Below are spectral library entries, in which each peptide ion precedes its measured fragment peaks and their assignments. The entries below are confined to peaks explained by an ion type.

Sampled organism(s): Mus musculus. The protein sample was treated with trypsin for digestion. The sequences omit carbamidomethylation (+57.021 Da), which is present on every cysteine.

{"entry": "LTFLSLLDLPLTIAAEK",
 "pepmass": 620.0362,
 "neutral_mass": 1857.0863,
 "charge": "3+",
 "m_z": [120.081,129.102,130.086,147.113,173.129,183.149,187.144,197.128,201.123,211.144,215.139,229.117,233.164,249.123,258.144,261.160,276.156,286.176,294.180,296.195,312.192,314.207,342.202,344.197,347.191,362.207,412.747,418.229,421.752,425.274,429.233,447.297,475.289,478.300,496.310,531.312,544.313,562.323,567.352,632.360,657.396,675.409,745.444,824.485,842.497,885.505,903.515,955.586,1070.611,1183.687],
 "relInt": [435,123,54,123,101,348,222,104,210,190,186,89,111,70,78,94,65,58,108,87,135,54,129,306,127,157,134,309,479,62,102,61,56,78,88,180,206,78,75,602,212,120,313,60,999,73,99,81,144,57],
 "ann": ["imm(F)","y1-18","y1-17","y1","int(LS-28)","int(LP-28)","a2","b2-18","int(LS)","int(LP)","b2","int(LD)","int(FL-28)","int(TF)","y2-18","int(FL)","y2","int(TIA)","int(PLT-18)","int(LSL-18)","int(PLT)","int(LSL)","int(LLD)","b3-18","y3","b3","y8-18^2","y4","y8^2","int(LPLT)","int(SLLD)","a4","b4","y9^2","int(PLTIA)","y5","b5-18","b5","int(PLTIAA)","y6","b6-18","b6","y7","y8-18","y8","b8-18","b8","y9","y10","y11"]}
Certainty: firm, 99%

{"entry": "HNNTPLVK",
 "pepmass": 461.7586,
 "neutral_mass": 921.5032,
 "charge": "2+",
 "m_z": [110.072,129.102,130.086,147.113,246.181,252.109,282.629,449.188,456.318,649.344,677.336,785.453],
 "relInt": [999,747,416,634,240,165,155,110,149,109,477,239],
 "ann": ["imm(H)","y1-18","y1-17","y1","y2","b2","b5^2","b4-18","y4","a6","b6","y7"]}
Certainty: firm, 99%